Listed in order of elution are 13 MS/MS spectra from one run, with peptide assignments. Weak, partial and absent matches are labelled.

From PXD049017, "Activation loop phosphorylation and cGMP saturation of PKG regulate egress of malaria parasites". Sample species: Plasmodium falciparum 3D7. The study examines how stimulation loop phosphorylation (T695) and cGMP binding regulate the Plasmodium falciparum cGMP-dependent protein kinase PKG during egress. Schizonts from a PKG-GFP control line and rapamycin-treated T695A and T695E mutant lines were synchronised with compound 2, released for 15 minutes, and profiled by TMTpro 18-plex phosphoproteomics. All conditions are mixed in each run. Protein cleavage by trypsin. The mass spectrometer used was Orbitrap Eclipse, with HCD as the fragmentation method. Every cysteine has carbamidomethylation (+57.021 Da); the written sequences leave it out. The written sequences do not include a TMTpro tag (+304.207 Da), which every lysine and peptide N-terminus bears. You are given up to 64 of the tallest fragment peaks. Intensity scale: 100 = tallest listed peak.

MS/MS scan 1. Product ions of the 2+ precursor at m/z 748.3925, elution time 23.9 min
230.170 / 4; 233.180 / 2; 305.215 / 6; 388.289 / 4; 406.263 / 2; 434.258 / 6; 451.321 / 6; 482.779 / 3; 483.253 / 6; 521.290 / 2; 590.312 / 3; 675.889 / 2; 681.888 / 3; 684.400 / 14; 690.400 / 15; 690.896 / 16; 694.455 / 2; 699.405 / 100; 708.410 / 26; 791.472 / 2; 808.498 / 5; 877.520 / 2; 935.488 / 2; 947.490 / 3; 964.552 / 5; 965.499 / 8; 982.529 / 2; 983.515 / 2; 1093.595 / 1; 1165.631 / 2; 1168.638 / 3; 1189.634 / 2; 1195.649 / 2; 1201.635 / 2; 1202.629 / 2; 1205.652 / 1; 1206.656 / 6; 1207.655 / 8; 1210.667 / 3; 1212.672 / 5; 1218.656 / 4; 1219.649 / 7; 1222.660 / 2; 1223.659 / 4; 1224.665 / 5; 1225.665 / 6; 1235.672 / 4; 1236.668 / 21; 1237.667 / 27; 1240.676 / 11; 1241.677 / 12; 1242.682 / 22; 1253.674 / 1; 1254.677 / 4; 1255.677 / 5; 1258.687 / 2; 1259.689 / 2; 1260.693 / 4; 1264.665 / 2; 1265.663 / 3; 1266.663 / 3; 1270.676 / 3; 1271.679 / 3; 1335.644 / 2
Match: ESS(ph)NSRK
Estimated probability: 98%
Elemental formula: C46[13C]14H105N14[15N]4O23P; Monoisotopic mass: 1494.7689 Da; Explained intensity: 32%; Observed mass: 1494.770 Da
Interpreted peaks: {"y1": 451.321, "y3": 694.455, "y4": 808.498, "b1": 434.258, "b2": 521.290, "y4-NH3": 791.472, "y5-H3PO4": 877.520, "y6-H3PO4": 964.552, "y6-H3PO4++": 482.779, "b3-H3PO4": 590.312, "b6-H3PO4": 947.490, "a1": 406.263, "precursor-H3PO4++": 699.405, "cleaved tag": 305.215}

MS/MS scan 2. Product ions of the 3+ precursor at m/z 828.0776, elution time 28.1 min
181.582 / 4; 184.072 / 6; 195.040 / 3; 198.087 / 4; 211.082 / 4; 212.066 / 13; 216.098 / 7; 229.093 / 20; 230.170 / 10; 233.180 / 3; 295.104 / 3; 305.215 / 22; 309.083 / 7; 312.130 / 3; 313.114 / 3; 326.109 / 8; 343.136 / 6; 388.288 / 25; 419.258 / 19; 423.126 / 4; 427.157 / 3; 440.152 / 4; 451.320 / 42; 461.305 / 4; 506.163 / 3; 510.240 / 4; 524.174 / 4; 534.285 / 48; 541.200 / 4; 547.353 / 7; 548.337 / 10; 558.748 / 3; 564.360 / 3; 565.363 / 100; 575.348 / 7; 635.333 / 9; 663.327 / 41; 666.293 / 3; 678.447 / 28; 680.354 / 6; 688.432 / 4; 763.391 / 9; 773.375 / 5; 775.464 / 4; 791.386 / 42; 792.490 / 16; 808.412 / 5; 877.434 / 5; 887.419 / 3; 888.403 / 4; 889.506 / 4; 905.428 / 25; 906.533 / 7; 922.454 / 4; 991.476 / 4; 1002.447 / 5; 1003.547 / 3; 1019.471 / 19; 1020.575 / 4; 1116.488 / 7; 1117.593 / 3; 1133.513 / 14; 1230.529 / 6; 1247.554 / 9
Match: NDEQNNNNTNNNNINK
Estimated probability: 99%
Elemental formula: C86[13C]14H162N30[15N]4O39; Monoisotopic mass: 2481.2090 Da; Explained intensity: 78%; Observed mass: 2481.211 Da
Interpreted peaks: {"y1": 451.320, "y2": 565.363, "y3": 678.447, "y4": 792.490, "y5": 906.533, "y6": 1020.575, "b1": 419.258, "b2": 534.285, "b3": 663.327, "b4": 791.386, "b5": 905.428, "b6": 1019.471, "b7": 1133.513, "b8": 1247.554, "y2-H2O": 547.353, "y2-NH3": 548.337, "y4-NH3": 775.464, "y5-NH3": 889.506, "y6-NH3": 1003.547, "y7-NH3": 1117.593, "b4-H2O": 773.375, "b5-H2O": 887.419, "b5-NH3": 888.403, "b6-NH3": 1002.447, "b7-NH3": 1116.488, "b8-NH3": 1230.529, "a3": 635.333, "a4": 763.391, "a5": 877.434, "a6": 991.476, "int(NT-H2O)": 198.087, "int(NT)": 216.098, "int(NN)": 229.093, "int(NNN)": 343.136, "cleaved tag": 305.215}

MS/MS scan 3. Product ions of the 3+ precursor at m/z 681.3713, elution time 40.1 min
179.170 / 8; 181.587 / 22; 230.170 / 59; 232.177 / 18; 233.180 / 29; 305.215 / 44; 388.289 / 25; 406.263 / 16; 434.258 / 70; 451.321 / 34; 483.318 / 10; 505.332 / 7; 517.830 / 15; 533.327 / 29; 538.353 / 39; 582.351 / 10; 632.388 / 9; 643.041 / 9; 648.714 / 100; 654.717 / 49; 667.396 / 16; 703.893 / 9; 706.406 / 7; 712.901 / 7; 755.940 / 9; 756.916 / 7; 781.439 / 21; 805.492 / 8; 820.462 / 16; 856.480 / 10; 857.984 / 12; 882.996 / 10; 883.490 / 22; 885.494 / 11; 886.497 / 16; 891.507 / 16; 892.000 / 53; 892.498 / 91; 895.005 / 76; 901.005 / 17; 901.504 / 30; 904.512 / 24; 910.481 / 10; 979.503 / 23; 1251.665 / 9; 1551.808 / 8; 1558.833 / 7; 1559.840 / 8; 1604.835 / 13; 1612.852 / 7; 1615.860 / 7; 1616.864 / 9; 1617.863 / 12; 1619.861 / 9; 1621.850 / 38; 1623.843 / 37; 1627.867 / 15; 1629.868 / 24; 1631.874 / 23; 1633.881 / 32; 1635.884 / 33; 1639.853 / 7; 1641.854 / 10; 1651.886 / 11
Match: EVKS(ph)ENESK
Estimated probability: 99%
Elemental formula: C66[13C]21H148N15[15N]6O31P; Monoisotopic mass: 2041.0914 Da; Explained intensity: 33%; Observed mass: 2041.092 Da
Interpreted peaks: {"y1": 451.321, "y2": 538.353, "y3": 667.396, "y4": 781.439, "y5": 910.481, "b1": 434.258, "b2": 533.327, "b3++": 483.318, "y6-H3PO4": 979.503, "y7-H3PO4++": 706.406, "y8-H3PO4++": 755.940, "b4-H3PO4++": 517.830, "b5-H3PO4++": 582.351, "b7-H3PO4++": 703.893, "a1": 406.263, "a2": 505.332, "precursor-H3PO4+++": 648.714, "cleaved tag": 305.215}

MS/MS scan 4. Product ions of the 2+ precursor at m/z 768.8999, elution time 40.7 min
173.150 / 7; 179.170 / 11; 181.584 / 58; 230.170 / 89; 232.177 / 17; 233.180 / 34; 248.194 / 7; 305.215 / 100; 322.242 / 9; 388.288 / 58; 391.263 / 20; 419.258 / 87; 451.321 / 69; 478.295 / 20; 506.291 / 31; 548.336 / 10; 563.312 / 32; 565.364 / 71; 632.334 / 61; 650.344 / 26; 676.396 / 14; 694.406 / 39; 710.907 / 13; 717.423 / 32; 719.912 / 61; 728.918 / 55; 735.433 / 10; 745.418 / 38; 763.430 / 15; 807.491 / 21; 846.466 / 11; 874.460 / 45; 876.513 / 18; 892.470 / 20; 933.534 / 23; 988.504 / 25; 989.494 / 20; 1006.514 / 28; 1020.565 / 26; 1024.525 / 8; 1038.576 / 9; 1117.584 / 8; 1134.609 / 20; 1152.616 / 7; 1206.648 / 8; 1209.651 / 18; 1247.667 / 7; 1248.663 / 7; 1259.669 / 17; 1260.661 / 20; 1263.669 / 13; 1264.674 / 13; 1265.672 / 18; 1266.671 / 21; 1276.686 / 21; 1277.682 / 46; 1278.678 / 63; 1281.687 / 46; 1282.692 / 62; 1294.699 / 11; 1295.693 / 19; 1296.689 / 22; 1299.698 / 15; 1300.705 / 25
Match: NSGS(ph)LENK
Estimated probability: 99%
Elemental formula: C49[13C]14H108N13[15N]4O24P; Monoisotopic mass: 1535.7842 Da; Explained intensity: 44%; Observed mass: 1535.785 Da
Interpreted peaks: {"y1": 451.321, "y2": 565.364, "y3": 694.406, "y4": 807.491, "b1": 419.258, "b2": 506.291, "b3": 563.312, "y2-NH3": 548.336, "y3-H2O": 676.396, "y5-H3PO4": 876.513, "y6-H3PO4": 933.534, "y7-H3PO4": 1020.565, "b4-H3PO4": 632.334, "b5-H3PO4": 745.418, "b6-H3PO4": 874.460, "b7-H3PO4": 988.504, "a1": 391.263, "a2": 478.295, "precursor-H3PO4++": 719.912, "cleaved tag": 305.215}

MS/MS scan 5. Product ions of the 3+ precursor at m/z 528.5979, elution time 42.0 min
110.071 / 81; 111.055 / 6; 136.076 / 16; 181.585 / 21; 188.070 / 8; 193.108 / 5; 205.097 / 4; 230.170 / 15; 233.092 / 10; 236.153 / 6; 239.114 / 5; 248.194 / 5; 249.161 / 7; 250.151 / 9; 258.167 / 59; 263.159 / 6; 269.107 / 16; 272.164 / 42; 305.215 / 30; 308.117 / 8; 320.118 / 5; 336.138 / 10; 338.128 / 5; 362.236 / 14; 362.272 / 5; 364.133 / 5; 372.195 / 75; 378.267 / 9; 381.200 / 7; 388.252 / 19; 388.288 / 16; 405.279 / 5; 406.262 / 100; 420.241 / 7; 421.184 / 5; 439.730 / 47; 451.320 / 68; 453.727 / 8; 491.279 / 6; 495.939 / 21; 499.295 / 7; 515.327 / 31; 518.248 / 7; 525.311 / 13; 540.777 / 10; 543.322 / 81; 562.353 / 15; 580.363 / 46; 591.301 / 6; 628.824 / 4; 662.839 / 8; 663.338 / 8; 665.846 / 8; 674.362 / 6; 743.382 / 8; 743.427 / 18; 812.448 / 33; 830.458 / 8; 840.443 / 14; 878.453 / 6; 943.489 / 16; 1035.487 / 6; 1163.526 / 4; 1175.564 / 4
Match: THMS(ph)YEK
Estimated probability: 99%
Elemental formula: C54[13C]14H109N12[15N]4O22PS; Monoisotopic mass: 1582.7712 Da; Explained intensity: 66%; Observed mass: 1582.772 Da
Interpreted peaks: {"y1": 451.320, "y2": 580.363, "y3": 743.427, "b1": 406.262, "b2": 543.322, "b2++": 272.164, "b3": 674.362, "b4++": 421.184, "y2-H2O": 562.353, "y4-H3PO4": 812.448, "y5-H3PO4": 943.489, "y6-H3PO4++": 540.777, "b2-H2O": 525.311, "b2-H2O++": 263.159, "b4-H3PO4": 743.382, "b4-H3PO4++": 372.195, "b5-H3PO4++": 453.727, "b6-H3PO4": 1035.487, "b6-H3PO4++": 518.248, "a1": 378.267, "a2": 515.327, "precursor-H3PO4+++": 495.939, "int(HM)": 269.107, "H immonium": 110.071, "Y immonium": 136.076, "cleaved tag": 305.215}

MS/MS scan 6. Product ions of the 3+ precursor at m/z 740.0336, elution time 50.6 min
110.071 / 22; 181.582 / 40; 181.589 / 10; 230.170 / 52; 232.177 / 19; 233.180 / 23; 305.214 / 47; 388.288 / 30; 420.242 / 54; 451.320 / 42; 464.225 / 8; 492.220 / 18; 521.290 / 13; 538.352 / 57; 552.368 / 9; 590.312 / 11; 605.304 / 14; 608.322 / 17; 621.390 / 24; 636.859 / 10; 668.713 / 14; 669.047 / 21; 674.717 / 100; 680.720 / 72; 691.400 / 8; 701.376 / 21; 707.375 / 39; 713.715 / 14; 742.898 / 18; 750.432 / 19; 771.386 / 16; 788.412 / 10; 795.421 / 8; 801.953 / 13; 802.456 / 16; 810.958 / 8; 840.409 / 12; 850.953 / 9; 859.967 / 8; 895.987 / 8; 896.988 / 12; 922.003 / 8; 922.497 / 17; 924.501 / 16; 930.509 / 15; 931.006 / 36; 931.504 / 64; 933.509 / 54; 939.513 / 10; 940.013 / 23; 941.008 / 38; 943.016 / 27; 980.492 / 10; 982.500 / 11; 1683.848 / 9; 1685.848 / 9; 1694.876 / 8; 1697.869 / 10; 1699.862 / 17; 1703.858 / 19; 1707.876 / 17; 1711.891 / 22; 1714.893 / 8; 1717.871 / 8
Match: DTSYS(ph)KET(ph)SK
Estimated probability: 95%
Elemental formula: C71[13C]21H153N15[15N]6O36P2; Monoisotopic mass: 2217.0789 Da; Explained intensity: 27%; Observed mass: 2217.079 Da
Interpreted peaks: {"y1": 451.320, "y2": 538.352, "b1": 420.242, "b2": 521.290, "b3": 608.322, "b4": 771.386, "y3-H3PO4": 621.390, "y4-H3PO4": 750.432, "b3-H2O": 590.312, "b5-H3PO4": 840.409, "b6-H3PO4++": 636.859, "b7-H3PO4++": 701.376, "precursor-H3PO4+++": 707.375, "cleaved tag": 305.214}

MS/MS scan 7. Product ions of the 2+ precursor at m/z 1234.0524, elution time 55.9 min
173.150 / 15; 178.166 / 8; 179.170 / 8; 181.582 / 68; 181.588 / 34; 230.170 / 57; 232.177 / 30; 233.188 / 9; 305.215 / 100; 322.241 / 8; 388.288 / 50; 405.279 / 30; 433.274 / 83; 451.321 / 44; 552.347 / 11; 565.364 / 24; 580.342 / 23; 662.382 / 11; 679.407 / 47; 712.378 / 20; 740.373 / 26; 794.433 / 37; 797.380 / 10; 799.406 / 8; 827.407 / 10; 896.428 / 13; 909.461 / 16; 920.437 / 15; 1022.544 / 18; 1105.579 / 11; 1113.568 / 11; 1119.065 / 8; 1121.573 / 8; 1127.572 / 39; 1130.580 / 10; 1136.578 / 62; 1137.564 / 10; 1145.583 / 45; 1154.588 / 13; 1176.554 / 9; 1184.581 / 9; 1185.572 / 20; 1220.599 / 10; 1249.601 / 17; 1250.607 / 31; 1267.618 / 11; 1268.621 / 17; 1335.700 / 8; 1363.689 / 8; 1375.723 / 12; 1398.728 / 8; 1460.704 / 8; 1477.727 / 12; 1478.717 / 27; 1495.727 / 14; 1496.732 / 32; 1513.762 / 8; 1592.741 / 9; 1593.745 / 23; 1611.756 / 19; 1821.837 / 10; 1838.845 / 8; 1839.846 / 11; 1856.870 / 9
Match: QFCSS(ph)NRT(ph)IDDNNK
Estimated probability: 95%
Elemental formula: C83[13C]14H159N25[15N]4O39P2S; Monoisotopic mass: 2466.0897 Da; Explained intensity: 39%; Observed mass: 2466.090 Da
Interpreted peaks: {"y1": 451.321, "y2": 565.364, "y3": 679.407, "y4": 794.433, "y5": 909.461, "y6": 1022.544, "b1": 433.274, "b2": 580.342, "b3": 740.373, "b4": 827.407, "y3-NH3": 662.382, "y7-H3PO4": 1105.579, "y9-H3PO4": 1375.723, "b5-H3PO4": 896.428, "a1": 405.279, "a2": 552.347, "a3": 712.378, "a4": 799.406, "cleaved tag": 305.215}

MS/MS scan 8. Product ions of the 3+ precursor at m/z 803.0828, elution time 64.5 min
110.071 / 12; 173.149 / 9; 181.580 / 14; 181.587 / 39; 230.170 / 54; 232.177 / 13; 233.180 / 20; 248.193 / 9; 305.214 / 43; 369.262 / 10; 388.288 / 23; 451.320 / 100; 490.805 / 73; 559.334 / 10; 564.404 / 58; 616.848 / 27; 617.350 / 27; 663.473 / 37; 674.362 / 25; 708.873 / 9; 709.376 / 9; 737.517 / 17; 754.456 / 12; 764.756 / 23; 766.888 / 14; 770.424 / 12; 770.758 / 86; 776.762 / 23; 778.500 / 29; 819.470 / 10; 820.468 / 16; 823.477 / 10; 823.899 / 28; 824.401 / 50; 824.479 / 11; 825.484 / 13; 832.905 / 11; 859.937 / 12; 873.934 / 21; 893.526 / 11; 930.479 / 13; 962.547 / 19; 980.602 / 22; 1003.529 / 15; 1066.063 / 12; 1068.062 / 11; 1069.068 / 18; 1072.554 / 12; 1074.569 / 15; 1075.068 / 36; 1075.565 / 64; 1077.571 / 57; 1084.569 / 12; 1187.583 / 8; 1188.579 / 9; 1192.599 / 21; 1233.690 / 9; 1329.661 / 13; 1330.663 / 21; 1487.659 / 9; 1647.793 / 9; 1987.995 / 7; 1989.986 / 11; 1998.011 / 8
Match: KQDHDDS(ph)DDVLK
Estimated probability: 99%
Elemental formula: C81[13C]21H167N20[15N]6O37P; Monoisotopic mass: 2406.2250 Da; Explained intensity: 51%; Observed mass: 2406.227 Da
Interpreted peaks: {"y1": 451.320, "y2": 564.404, "y3": 663.473, "y4": 778.500, "y5": 893.526, "b1": 737.517, "b1++": 369.262, "b3": 980.602, "b3++": 490.805, "b4++": 559.334, "b5++": 616.848, "b6++": 674.362, "y6-H3PO4": 962.547, "y7-H3PO4": 1077.571, "y8-H3PO4": 1192.599, "y9-H3PO4": 1329.661, "b7-H3PO4++": 708.873, "b9-H3PO4++": 823.899, "precursor-H3PO4+++": 770.424, "H immonium": 110.071, "cleaved tag": 305.214, "b5++ 13C": 617.350, "b7-H3PO4++ 13C": 709.376, "b9-H3PO4++ 13C": 824.401, "y9-H3PO4 13C": 1330.663}

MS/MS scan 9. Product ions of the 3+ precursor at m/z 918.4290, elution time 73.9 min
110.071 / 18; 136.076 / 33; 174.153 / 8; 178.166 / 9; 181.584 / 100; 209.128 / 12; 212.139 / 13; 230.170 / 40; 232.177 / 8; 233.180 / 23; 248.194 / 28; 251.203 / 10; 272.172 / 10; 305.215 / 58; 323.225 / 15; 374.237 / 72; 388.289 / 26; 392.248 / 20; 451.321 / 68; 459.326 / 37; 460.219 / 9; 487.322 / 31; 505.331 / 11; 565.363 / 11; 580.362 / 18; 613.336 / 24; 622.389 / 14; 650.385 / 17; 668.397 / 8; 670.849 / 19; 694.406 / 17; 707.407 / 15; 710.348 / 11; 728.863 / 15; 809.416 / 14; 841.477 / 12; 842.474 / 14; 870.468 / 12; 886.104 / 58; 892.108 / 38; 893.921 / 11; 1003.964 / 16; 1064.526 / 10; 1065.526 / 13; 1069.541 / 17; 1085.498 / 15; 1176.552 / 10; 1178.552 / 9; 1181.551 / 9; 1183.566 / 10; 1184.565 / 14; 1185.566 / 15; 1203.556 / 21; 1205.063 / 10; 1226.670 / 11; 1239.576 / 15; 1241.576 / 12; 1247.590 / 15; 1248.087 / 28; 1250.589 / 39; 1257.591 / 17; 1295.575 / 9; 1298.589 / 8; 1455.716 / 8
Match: S(ph)IYGYTNDDDNNRFNEK
Estimated probability: 85%
Close rivals: SIYGYT(ph)NDDDNNRFNEK [10%]
Elemental formula: C103[13C]14H176N27[15N]4O43P; Monoisotopic mass: 2752.2627 Da; Explained intensity: 25%; Observed mass: 2752.265 Da
Interpreted peaks for the first candidate: {"y1": 451.321, "y2": 580.362, "y3": 694.406, "y4": 841.477, "y7++": 613.336, "y8++": 670.849, "y9": 1455.716, "b2-H3PO4": 487.322, "b3-H3PO4": 650.385, "b4-H3PO4": 707.407, "b5-H3PO4": 870.468, "Y immonium": 136.076, "cleaved tag": 305.215}

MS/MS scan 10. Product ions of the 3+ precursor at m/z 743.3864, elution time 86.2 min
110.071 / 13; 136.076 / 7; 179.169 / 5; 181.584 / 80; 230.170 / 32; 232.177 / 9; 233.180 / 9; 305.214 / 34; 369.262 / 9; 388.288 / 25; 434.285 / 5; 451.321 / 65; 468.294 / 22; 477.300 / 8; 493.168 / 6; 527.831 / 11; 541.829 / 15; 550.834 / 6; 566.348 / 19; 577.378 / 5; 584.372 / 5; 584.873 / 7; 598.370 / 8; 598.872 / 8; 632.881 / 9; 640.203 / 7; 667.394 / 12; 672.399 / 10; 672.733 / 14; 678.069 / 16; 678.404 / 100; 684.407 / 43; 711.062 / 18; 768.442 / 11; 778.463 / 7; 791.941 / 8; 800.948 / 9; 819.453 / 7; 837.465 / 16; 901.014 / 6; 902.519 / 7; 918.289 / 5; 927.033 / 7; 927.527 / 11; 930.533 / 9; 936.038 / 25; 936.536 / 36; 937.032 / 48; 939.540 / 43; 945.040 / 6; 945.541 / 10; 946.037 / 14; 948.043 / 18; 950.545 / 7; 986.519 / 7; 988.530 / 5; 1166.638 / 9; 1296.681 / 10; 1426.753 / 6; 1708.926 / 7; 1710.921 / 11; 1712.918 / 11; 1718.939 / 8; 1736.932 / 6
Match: KES(ph)FLS(ph)TTDK
Estimated probability: 95%
Elemental formula: C74[13C]21H159N15[15N]6O34P2; Monoisotopic mass: 2227.1360 Da; Explained intensity: 22%; Observed mass: 2227.137 Da
Interpreted peaks: {"y1": 451.321, "y2": 566.348, "y3": 667.394, "y4": 768.442, "b1++": 369.262, "y5-H3PO4": 837.465, "y6-H3PO4": 950.545, "b3-H3PO4++": 468.294, "b4-H3PO4++": 541.829, "b5-H3PO4++": 598.370, "cleaved tag": 305.214, "b5-H3PO4++ 13C": 598.872}

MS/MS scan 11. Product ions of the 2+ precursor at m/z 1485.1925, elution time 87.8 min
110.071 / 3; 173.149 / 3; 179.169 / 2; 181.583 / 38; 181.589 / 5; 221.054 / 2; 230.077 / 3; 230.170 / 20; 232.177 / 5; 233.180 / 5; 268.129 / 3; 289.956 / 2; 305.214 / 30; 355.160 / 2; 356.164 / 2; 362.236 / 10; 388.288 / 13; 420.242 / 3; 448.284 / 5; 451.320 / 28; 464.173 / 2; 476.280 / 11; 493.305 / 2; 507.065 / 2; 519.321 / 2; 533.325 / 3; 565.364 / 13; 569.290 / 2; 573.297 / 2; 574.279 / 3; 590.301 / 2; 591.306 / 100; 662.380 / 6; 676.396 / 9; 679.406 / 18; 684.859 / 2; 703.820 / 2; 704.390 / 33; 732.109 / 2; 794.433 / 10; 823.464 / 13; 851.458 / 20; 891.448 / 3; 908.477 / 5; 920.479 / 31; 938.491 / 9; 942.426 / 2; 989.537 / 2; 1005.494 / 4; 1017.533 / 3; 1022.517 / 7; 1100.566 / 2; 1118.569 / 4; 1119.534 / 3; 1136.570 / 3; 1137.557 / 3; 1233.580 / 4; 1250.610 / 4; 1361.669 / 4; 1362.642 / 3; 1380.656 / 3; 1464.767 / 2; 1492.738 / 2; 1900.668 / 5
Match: GNDLFSPT(ph)SSSIENNNNDNNK
Estimated probability: 35%
Close rivals: GNDLFSPTSSS(ph)IENNNNDNNK [20%]; GNDLFSPTS(ph)SSIENNNNDNNK [15%]; GNDLFSPTSS(ph)SIENNNNDNNK [15%]
Observed mass: 2968.370 Da
Interpreted peaks for the first candidate: {"y1": 451.320, "y2": 565.364, "y3": 679.406, "y4": 794.433, "y5": 908.477, "y6": 1022.517, "y7": 1136.570, "y8": 1250.610, "y10": 1492.738, "b1": 362.236, "b2": 476.280, "b3": 591.306, "b4": 704.390, "b5": 851.458, "b6": 938.491, "y3-NH3": 662.380, "y5-NH3": 891.448, "y6-NH3": 1005.494, "y7-NH3": 1119.534, "y8-NH3": 1233.580, "b3-H2O": 573.297, "b3-NH3": 574.279, "b6-H2O": 920.479, "b7-H2O": 1017.533, "a2": 448.284, "a4": 676.396, "a5": 823.464, "int(ND)": 230.077, "cleaved tag": 305.214}

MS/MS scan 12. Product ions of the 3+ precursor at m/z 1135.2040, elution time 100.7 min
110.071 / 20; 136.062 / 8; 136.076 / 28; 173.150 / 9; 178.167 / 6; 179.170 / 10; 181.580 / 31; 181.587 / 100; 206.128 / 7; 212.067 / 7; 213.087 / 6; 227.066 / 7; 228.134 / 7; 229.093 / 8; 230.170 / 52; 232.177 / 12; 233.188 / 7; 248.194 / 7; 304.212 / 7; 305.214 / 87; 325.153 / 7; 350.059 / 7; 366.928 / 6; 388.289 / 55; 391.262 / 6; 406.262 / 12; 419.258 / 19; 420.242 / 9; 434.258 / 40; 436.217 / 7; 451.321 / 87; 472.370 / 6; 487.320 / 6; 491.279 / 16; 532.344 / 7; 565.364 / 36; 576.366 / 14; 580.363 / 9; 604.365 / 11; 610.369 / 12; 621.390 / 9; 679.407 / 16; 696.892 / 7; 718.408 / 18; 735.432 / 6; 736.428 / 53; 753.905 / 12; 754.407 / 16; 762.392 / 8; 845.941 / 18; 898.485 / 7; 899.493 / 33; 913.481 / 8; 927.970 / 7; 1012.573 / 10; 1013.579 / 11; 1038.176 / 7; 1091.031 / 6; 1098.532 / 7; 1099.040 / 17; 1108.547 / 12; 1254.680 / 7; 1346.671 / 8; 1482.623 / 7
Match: EGLNKS(ph)GDDNS(ph)YVEDIYGNNK
Estimated probability: 70%
Close rivals: EGLNKS(ph)GDDNSY(ph)VEDIYGNNK [25%]
Observed mass: 3402.590 Da
Interpreted peaks for the first candidate: {"y1": 451.321, "y2": 565.364, "y3": 679.407, "y4": 736.428, "y5": 899.493, "y6": 1012.573, "b1": 434.258, "b2": 491.279, "b3": 604.365, "b4": 718.408, "b6-H3PO4++": 610.369, "b9-H3PO4++": 753.905, "a1": 406.262, "a3": 576.366, "Y immonium": 136.076, "cleaved tag": 305.214, "b9-H3PO4++ 13C": 754.407, "y6 13C": 1013.579}

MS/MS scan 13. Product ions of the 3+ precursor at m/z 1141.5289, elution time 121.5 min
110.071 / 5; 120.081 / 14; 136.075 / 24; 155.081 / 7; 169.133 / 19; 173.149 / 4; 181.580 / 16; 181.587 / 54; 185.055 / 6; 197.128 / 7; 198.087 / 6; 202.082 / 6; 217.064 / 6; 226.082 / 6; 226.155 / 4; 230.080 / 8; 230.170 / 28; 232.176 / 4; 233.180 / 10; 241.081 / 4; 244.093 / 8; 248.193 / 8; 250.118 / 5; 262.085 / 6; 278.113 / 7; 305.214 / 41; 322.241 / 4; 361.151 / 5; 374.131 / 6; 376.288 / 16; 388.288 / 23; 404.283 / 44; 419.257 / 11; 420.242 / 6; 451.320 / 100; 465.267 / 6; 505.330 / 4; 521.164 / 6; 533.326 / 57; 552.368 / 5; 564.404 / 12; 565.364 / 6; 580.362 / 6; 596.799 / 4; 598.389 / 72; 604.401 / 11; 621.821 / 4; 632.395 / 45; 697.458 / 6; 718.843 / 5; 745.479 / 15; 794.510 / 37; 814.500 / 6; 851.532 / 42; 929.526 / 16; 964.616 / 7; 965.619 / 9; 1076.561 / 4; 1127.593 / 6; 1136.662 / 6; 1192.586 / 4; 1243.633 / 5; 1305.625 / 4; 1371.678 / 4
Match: VEVLS(ph)DM(ox)DNEENYM(ox)NSGDLGPVFK
Estimated probability: 99%
Elemental formula: C131[13C]14H227N30[15N]4O54PS2; Monoisotopic mass: 3421.5592 Da; Explained intensity: 69%; Observed mass: 3421.565 Da
Interpreted peaks: {"y1": 451.320, "y2": 598.389, "y3": 697.458, "y4": 794.510, "y5": 851.532, "y6": 964.616, "y8": 1136.662, "b1": 404.283, "b2": 533.326, "b3": 632.395, "b4": 745.479, "b5-H3PO4": 814.500, "b6-H3PO4": 929.526, "b7-H3PO4": 1076.561, "b9-H3PO4": 1305.625, "a1": 376.288, "a2": 505.330, "a3": 604.401, "int(GP)": 155.081, "int(PV-CO)": 169.133, "int(PV)": 197.128, "int(NS)": 202.082, "int(NE-H2O)": 226.082, "int(NE)": 244.093, "int(NY-CO)": 250.118, "int(M(ox)N)": 262.085, "int(NY)": 278.113, "int(NSGD)": 374.131, "F immonium": 120.081, "Y immonium": 136.075, "cleaved tag": 305.214}